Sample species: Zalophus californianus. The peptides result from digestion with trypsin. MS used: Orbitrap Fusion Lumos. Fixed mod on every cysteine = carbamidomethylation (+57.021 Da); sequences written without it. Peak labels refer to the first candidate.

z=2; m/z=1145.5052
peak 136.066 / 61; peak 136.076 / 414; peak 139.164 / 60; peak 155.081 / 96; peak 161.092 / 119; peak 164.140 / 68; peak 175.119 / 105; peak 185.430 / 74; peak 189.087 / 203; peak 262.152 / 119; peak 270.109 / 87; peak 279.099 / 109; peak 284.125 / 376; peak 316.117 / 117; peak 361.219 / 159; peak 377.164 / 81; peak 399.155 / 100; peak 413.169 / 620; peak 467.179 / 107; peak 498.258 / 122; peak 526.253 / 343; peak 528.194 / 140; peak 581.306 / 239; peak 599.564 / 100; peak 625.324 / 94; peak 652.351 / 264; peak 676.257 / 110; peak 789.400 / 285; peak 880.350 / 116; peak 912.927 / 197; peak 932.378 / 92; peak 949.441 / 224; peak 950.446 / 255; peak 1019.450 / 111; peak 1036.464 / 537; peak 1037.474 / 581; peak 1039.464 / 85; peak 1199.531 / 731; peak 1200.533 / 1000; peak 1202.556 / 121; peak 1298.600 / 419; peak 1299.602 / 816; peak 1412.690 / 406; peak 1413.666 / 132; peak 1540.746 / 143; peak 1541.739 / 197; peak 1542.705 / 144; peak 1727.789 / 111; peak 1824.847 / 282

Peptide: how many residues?
20 residues.

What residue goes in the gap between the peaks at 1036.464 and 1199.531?
The distance between the peaks is 163.067, which fits the residue mass of tyrosine (Y), 163.063.

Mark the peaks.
{"Y immonium": 136.076, "a2": 161.092, "y1": 175.119, "b2": 189.087, "y2": 262.152, "int. DPG": 270.109, "int. PGE": 284.125, "int. GEE": 316.117, "y3": 361.219, "int. DPGE": 399.155, "int. PGEE": 413.169, "b4": 467.179, "int. PGEEI": 526.253, "y5": 581.306, "int. PGEEIV": 625.324, "y6": 652.351, "y7": 789.400, "y8": 949.441, "y8 isotope": 950.446, "y9-NH3": 1019.450, "y9": 1036.464, "y9 isotope": 1037.474, "y10": 1199.531, "y10 isotope": 1200.533, "y11": 1298.600, "y13": 1540.746, "y13 isotope": 1541.739}

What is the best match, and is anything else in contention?
* TSYDPGEEIVYSCHAGYVSR, 0.99

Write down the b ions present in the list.
b2 and b4.

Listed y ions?
y1, y2, y3, y5, y6, y7, y8, y9, y10, y11 and y13.